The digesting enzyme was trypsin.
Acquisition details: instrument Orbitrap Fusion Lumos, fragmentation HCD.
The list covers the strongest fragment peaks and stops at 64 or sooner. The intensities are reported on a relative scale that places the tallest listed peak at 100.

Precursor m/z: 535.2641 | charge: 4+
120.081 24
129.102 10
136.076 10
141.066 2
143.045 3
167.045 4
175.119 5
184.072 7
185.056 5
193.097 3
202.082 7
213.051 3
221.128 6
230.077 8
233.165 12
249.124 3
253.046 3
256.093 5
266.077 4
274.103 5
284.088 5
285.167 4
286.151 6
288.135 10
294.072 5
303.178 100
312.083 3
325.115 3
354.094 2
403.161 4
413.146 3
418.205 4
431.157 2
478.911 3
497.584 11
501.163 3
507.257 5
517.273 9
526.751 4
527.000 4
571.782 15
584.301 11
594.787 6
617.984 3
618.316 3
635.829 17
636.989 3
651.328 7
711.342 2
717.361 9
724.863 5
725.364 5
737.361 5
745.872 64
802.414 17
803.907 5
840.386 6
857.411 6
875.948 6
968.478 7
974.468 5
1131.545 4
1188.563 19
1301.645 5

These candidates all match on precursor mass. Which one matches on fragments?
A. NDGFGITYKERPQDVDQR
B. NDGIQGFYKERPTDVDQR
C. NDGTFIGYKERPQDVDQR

C = NDGTFIGYKERPQDVDQR.

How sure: near certain, 99%
Interpreted peaks:
y2: 303.178
y12²⁺: 745.872
imm. F: 120.081
y10²⁺: 635.829
y13²⁺: 802.414
y9²⁺: 571.782
y12³⁺: 497.584
y14³⁺: 584.301
imm. Y: 136.076
y11²⁺: 717.361
y4: 517.273
b2: 230.077
a2: 202.082
y7-NH3: 840.386
y2-NH3: 286.151
y14²⁺: 875.948
int. TF-CO: 221.128
y7: 857.411
int. DGT-H2O: 256.093
y12-NH3²⁺: 737.361
y1: 175.119
int. DGT: 274.103
y8²⁺: 507.257
y2-H2O: 285.167
y3: 418.205
y15³⁺+i: 618.316
int. TF: 249.124
y16³⁺: 636.989
y15³⁺: 617.984
b2-NH3: 213.051